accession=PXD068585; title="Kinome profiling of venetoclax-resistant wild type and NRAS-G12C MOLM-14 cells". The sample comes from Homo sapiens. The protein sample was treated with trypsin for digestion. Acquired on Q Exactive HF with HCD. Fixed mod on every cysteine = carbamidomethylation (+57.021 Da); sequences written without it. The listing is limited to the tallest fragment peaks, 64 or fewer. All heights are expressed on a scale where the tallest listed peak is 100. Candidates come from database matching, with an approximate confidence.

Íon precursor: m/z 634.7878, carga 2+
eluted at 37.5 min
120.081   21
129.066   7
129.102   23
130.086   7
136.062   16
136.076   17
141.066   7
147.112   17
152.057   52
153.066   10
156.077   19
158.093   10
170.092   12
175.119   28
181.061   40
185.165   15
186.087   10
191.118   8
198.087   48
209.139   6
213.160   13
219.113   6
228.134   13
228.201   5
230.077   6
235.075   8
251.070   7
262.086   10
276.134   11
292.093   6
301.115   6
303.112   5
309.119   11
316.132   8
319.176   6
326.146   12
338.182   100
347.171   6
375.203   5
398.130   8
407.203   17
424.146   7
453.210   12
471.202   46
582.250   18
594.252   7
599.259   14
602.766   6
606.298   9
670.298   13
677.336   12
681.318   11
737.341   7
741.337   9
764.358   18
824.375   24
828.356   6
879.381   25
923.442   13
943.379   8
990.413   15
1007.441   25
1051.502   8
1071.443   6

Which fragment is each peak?
y1: 156.077
y2: 303.112
y4: 471.202
y6: 599.259
y7: 670.298
y8: 741.337
b2: 186.087
b3: 301.115
y4-CH4SO: 407.203
y7-CH4SO: 606.298
y8-CH4SO: 677.336
b5-NH3: 398.130
b7-NH3: 582.250
a2: 158.093

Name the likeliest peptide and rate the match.
ANDGGLAAGAPAM[+15.9949]H [very strong, 99%]